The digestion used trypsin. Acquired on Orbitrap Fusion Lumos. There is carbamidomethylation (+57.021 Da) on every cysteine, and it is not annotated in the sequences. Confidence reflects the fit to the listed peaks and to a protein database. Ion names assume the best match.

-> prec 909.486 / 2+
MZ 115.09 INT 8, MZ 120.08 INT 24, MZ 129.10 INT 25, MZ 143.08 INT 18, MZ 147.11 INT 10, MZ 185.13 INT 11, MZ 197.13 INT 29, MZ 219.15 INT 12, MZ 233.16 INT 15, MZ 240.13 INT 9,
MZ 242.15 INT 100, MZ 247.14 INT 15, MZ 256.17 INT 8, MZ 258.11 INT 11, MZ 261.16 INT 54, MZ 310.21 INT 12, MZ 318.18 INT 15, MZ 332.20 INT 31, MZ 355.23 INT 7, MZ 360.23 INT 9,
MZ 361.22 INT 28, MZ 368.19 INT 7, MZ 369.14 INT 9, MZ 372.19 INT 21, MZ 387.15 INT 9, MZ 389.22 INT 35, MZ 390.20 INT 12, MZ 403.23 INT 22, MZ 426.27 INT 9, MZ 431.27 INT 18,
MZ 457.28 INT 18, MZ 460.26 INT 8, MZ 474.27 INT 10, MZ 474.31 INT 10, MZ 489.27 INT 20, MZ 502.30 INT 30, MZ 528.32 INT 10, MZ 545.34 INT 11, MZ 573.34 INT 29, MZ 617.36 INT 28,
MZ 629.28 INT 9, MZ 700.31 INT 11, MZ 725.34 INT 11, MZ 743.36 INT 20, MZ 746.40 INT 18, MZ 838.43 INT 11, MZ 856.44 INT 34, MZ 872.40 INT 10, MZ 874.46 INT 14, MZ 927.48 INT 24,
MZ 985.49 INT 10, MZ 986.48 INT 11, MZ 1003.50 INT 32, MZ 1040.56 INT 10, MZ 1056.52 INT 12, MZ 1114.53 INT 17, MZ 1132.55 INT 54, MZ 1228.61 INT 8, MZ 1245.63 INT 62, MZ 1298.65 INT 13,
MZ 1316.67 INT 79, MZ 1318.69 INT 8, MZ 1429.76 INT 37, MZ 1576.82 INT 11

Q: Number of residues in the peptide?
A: Length: 16 residues.

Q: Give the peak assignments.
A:
ion	m/z
y1 +K	147.11
y2 +N	261.16
y4 +VE	489.27
y5 +K	617.36
y6 +E	746.40
y7 +Q	874.46
y8 +E	1003.50
y9 +E	1132.55
y10 +L	1245.63
y11 +A	1316.67
y12 +L	1429.76
y13 +F	1576.82
b2 +AA	143.08
b3 +V	242.15
b4 +F	389.22
b5 +L	502.30
b6 +A	573.34
y1-18	129.10
y3-18	372.19
y8-18	985.49
y8-17	986.48
y9-18	1114.53
y10-17	1228.61
y11-18	1298.65
a2	115.09
a4	361.22
a5	474.31
a6	545.34
int LA	185.13
int VF-28	219.15
int VF	247.14
int EQ	258.11
int AVF	318.18
int FLA	332.20
int VFL	360.23
int EEQ	387.15
int AVFL	431.27
imm F	120.08

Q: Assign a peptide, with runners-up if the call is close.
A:
1) AAVFLALEEQEKVENK (prob. 99%)

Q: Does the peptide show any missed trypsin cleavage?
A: The chain stayed uncut after K12, which makes 1.